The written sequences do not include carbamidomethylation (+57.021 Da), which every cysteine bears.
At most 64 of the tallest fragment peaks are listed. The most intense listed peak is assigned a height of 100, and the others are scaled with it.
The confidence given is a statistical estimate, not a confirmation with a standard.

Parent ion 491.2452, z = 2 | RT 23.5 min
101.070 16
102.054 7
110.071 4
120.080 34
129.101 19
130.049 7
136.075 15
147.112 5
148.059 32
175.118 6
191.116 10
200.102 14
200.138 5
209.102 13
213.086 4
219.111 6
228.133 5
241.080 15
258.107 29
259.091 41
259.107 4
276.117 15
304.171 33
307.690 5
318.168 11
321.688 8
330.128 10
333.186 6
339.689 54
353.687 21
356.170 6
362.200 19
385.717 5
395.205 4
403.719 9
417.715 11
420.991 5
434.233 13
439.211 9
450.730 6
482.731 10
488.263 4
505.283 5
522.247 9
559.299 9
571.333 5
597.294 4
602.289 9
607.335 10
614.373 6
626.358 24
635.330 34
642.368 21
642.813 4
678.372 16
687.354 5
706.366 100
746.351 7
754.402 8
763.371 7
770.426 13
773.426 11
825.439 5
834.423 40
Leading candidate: FARM[Oxidation]LAQE
Probability correct: 0.95
Chemical formula: C42H68N12O13S | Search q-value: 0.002 | Taxon: Homo sapiens | Precursor neutral mass: 980.476 Da | Stretches of unproven order: F1-A2, R3-M4
Assignments:
m/z 101.070: Q immonium
m/z 102.054: E immonium
m/z 120.080: F immonium
m/z 130.049: y(1)-H2O
m/z 148.059: y(1)
m/z 191.116: a(2)
m/z 200.102: internal-AQ
m/z 219.111: b(2)
m/z 258.107: y(2)-H2O
m/z 259.091: y(2)-NH3
m/z 276.117: y(2)
m/z 318.168: b(5)++
m/z 330.128: y(3)-NH3
m/z 353.687: b(6)++
m/z 417.715: b(7)++
m/z 482.731: parent-NH3++
m/z 488.263: internal-ARM[Oxidation]L
m/z 522.247: b(4)
m/z 571.333: b(5)-CH4SO
m/z 607.335: a(5)
m/z 635.330: b(5)
m/z 642.368: b(6)-CH4SO
m/z 678.372: a(6)
m/z 706.366: b(6)
m/z 746.351: y(6)-NH3
m/z 763.371: y(6)
m/z 770.426: b(7)-CH4SO
m/z 834.423: b(7)

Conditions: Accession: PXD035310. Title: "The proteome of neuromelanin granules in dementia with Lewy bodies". This sample is of Homo sapiens origin. Enzyme: trypsin. For these measurements the instrument was Orbitrap Fusion Lumos and fragmentation was done by HCD.